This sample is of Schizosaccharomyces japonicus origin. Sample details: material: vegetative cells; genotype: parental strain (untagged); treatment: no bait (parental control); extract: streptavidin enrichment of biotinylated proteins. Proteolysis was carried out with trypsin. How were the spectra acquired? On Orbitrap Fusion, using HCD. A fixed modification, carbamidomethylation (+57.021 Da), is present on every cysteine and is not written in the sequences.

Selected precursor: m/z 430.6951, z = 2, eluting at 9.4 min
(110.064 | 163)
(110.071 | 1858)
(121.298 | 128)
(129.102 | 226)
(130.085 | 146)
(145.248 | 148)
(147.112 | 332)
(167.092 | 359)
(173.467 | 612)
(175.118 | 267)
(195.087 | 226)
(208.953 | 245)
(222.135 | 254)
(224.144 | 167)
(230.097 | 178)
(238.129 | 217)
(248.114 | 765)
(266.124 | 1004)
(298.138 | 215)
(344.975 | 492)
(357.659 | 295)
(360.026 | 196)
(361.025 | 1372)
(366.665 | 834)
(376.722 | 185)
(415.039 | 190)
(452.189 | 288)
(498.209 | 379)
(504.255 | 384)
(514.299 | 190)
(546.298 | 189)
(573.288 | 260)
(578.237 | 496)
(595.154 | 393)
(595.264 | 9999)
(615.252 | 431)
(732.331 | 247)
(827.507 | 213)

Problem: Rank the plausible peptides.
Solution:
- AGHPCYR, probability 0.90

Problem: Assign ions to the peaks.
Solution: y1 +R 175.118 | y3 +CY 498.209 | y4 +P 595.264 | y4^2+ 298.138 | y5 +H 732.331 | y5^2+ 366.665 | b3 +AGH 266.124 | y4-NH3 578.237 | b3-H2O 248.114 | a3 238.129 | int. GH-CO 167.092 | int. GH 195.087 | Imm-H 110.071